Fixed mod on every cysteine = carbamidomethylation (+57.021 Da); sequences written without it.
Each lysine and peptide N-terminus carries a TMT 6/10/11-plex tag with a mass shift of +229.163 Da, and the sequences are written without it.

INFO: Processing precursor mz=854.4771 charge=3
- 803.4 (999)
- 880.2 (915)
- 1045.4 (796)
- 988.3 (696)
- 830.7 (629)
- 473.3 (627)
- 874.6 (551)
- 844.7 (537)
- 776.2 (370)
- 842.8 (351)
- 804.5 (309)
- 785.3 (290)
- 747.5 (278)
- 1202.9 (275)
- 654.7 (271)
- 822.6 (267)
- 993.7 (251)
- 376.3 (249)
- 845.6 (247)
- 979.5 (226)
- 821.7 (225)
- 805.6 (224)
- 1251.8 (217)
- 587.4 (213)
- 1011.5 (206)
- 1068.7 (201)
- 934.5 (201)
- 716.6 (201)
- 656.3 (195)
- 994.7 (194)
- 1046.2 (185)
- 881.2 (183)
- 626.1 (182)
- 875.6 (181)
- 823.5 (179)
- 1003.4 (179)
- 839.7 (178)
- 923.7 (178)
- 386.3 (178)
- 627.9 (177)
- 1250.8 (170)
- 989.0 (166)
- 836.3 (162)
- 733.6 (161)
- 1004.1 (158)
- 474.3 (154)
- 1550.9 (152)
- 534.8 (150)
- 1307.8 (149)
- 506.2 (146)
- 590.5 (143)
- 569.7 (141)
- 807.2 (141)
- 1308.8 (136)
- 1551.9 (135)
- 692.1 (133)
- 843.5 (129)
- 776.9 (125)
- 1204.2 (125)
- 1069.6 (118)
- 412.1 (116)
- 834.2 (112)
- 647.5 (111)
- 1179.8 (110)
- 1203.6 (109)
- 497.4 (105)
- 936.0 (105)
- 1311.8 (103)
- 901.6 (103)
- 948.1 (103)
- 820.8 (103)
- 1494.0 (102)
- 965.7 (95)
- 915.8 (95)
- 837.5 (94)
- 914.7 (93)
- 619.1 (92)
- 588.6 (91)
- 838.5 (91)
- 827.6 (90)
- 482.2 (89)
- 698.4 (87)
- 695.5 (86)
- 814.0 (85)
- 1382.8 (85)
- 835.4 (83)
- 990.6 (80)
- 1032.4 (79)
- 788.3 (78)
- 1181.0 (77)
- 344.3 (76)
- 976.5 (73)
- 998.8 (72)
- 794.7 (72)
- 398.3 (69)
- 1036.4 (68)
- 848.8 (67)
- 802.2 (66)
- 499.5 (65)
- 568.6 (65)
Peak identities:
376.3: y1
386.3: b1
473.3: y2
474.3: y2 iso1
499.5: b2
534.8: y8²⁺
587.4: y3
590.5: b8²⁺
626.1: b9²⁺
627.9: y9²⁺
654.7: b10²⁺
656.3: y10²⁺ or y16³⁺
692.1: y11²⁺
695.5: b4
716.6: y4
747.5: b11²⁺
776.2: b12²⁺
803.4: y5
804.5: y5 iso1
844.7: b13²⁺
848.8: p-H2O³⁺
874.6: y6
875.6: y6 iso1
880.2: b14²⁺
914.7: b15-H2O²⁺
923.7: b15²⁺
965.7: a7
976.5: b7-NH3
988.3: b16²⁺
993.7: b7
994.7: b7 iso1
1011.5: y7
1032.4: y17²⁺
1045.4: b17²⁺
1068.7: y8
1069.6: y8 iso1
1179.8: b8
1250.8: b9
1307.8: b10
1308.8: b10 iso1
1311.8: y10
1382.8: y11
1550.9: b12
1551.9: b12 iso1
Peptide candidates:
1. RIPVQAVWAGWGHASENPK: almost certain
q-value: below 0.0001
Observed mass: 2560.409 Da
Stretches of unproven order: P3-V4, Q5-V7

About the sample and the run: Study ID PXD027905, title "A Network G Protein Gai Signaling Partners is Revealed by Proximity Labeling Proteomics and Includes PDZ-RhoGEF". Sample organism: Homo sapiens. Enzyme used for proteolysis: trypsin. The instrument in this experiment was Orbitrap Fusion; ions were fragmented by CID. Fragment tolerance: 0.5 m/z.